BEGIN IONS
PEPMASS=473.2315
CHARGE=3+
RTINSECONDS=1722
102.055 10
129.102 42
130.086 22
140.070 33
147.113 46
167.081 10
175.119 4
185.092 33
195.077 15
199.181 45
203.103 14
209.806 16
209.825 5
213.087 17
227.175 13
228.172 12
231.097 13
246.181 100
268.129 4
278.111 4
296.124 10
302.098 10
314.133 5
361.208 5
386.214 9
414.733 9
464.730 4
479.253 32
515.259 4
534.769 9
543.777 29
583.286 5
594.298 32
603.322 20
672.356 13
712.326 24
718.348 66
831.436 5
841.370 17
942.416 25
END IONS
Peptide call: ETTEERPVDDVK (0.99)
PTMs: none; Molecular formula: C58H96N16O25; Intensity explained: 52%; Backbone bonds with an ion: 8 of 11; Protein: Cell division protein FtsZ (ftsZ, A0A3Q8C9U5); Observed mass: 1416.673 Da; Order not shown by the fragments: E1-T2, P7-D9
Peak assignments:
y1	147.113
y2	246.181
y3	361.208
y6	672.356
y7(2+)	414.733
y8(2+)	479.253
y9(2+)	543.777
y10(2+)	594.298
b2	231.097
y1-H2O	129.102
y1-NH3	130.086
y2-H2O	228.172
y9-H2O(2+)	534.769
b2-H2O	213.087
b3-H2O	314.133
a1	102.055
a2	203.103

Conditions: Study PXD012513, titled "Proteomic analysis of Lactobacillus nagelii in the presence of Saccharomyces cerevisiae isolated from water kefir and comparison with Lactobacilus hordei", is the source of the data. Recorded for this sample: organism: Liquorilactobacillus hordei; strain: TMW 1.1822; material: whole culture cells; treatment: none (single culture); time: 10 hour; medium: water kefir medium. Digest: trypsin. Instrument and fragmentation method: Q Exactive HF, HCD.